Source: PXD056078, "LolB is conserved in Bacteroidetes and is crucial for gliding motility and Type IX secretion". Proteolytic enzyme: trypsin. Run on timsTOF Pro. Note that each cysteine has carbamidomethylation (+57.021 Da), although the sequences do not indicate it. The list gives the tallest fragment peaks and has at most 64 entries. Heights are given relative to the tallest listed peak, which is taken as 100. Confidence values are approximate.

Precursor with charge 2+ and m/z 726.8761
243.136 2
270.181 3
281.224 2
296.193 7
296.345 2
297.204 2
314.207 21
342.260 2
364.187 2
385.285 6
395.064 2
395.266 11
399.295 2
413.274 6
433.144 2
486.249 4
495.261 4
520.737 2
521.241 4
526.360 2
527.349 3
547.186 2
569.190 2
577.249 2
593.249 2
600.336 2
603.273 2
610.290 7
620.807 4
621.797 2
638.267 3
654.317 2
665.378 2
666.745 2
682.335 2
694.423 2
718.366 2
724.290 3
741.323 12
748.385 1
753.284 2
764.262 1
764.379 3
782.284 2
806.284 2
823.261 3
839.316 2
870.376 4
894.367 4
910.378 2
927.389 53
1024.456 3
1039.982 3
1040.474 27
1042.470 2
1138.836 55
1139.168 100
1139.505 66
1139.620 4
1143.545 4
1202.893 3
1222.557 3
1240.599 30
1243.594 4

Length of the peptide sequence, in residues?
The peptide is 13 residues long.

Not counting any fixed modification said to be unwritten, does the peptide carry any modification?
No reportable modification.

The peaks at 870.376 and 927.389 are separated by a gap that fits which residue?
The distance between the peaks is 57.013, which fits the residue mass of glycine (G), 57.021.

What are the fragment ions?
y4 (495.261) | y5 (610.290) | y6 (741.323) | y7 (870.376) | y8 (927.389) | y9 (1040.474) | y9++ (520.737) | y11 (1240.599) | y11++ (620.807) | b3 (314.207) | b4 (413.274) | b5 (526.360) | y5-NH3 (593.249) | y6-NH3 (724.290) | y8-NH3 (910.378) | y11-H2O (1222.557) | b3-H2O (296.193) | b4-H2O (395.266) | b7-H2O (694.423) | precursor-NH3++ (718.366) | int VIG (270.181)

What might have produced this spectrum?
VITVIGEMDYNAK
Estimated confidence: high, 99%

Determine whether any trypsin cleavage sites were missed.
Zero.

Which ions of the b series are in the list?
b3, b4 and b5.